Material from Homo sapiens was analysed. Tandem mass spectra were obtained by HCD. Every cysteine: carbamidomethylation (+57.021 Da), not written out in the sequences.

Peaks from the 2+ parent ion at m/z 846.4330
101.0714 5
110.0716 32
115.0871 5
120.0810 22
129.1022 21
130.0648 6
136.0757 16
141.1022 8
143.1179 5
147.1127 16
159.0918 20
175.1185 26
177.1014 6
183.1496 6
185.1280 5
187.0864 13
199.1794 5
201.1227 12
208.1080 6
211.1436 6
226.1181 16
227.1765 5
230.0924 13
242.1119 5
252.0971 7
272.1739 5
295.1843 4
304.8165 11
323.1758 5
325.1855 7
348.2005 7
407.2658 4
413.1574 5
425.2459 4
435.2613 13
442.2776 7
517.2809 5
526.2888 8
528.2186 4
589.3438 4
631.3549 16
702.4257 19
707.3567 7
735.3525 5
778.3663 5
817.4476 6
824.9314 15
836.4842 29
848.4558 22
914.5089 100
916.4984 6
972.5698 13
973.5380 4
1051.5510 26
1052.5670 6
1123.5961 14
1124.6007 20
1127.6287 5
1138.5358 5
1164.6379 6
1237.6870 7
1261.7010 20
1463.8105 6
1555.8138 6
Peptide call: [Carbamyl]-WSNPLHPDIFPGLR
Probability: 0.99
Modified residues: carbamylation on the N-terminus | Chemical formula: C79H114N22O20 | Theoretical neutral mass: 1690.8580 Da | Error: -3.9 ppm | Intensity explained: 50% | Bond coverage: 10 of 13 | Species: Homo sapiens | Observed mass: 1690.851 Da | Order not fixed by the main ion series: S2-N3, P11-L13
Annotation:
| m/z | ion |
|---|---|
| 175.1185 | y1 |
| 442.2776 | y4 |
| 589.3438 | y5 |
| 702.4257 | y6 |
| 817.4476 | y7 |
| 914.5089 | y8 |
| 1051.5510 | y9 |
| 526.2888 | y9 2+ |
| 1164.6379 | y10 |
| 1261.7010 | y11 |
| 631.3549 | y11 2+ |
| 230.0924 | b1 |
| 528.2186 | b4 |
| 778.3663 | b6 |
| 425.2459 | y4-NH3 |
| 517.2809 | y9-H2O 2+ |
| 413.1574 | b3-H2O |
| 183.1496 | internal PL-CO |
| 211.1436 | internal PL |
| 325.1855 | internal NPL |
| 348.2005 | internal PLH |
| 110.0716 | immonium H |
| 120.0810 | immonium F |
| 159.0918 | immonium W |